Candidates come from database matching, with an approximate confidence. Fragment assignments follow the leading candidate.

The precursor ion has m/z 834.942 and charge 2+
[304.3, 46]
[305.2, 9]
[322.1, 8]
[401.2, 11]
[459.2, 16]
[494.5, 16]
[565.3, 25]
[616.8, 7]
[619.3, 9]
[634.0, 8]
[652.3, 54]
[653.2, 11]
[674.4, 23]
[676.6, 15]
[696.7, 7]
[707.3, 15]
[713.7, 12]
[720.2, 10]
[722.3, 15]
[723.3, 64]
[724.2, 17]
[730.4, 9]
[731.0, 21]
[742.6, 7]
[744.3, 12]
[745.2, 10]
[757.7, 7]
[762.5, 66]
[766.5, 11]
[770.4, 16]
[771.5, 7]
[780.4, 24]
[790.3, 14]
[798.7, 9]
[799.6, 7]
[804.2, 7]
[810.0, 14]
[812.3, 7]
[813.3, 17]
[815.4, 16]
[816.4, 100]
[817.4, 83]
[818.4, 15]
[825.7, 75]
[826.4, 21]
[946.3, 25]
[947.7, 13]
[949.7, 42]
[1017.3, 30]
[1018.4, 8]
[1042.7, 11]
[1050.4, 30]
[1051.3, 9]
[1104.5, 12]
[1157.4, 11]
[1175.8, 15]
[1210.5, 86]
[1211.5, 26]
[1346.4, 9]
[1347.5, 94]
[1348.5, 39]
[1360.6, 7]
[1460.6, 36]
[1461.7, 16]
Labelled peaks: y5 565.3; y6 +S 652.3; y7 +A 723.3; y9 +IL 949.7; y10 +T 1050.4; y11 +C[+57.0215] 1210.5; y12 +H 1347.5; y12++ 674.4; y13 +L 1460.6; y13++ 731.0; y14++ +A 766.5; b3 +HAL 322.1; b4 +H 459.2; b5 +C[+57.0215] 619.3; b6 +T 720.2; b8 +IL 946.3; b9 +A 1017.3; b10 +S 1104.5; b12++ +AG 616.8; b13 +Q 1360.6; b7-H2O 815.4; b11-H2O 1157.4; prec-H2O++ 825.7; y6 iso1 653.2; y7 iso1 724.2; b9 iso1 1018.4; y10 iso1 1051.3; y11 iso1 1211.5; y12 iso1 1348.5; y13 iso1 1461.7
Potential peptides:
#1 HALHC[+57.0215]TILASAGQQR[+6.0201] (prob. 0.99)
Modifications: carbamidomethylation on C5 and a heavy SILAC label on R15 | Elemental formula: C63[13C]6H115N25O21S | Bonds covered: 11 of 14 | Protein: COP9 signalosome complex subunit 4 (Cops4, O88544) | Position in protein: 228-242 | Residues whose order the peaks leave open: A11-G12, Q14-R15

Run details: The sample originates from Mus musculus. Protein digestion was performed with trypsin. Recorded on LTQ Orbitrap. Low-resolution MS/MS; allow 0.5 m/z on fragment masses.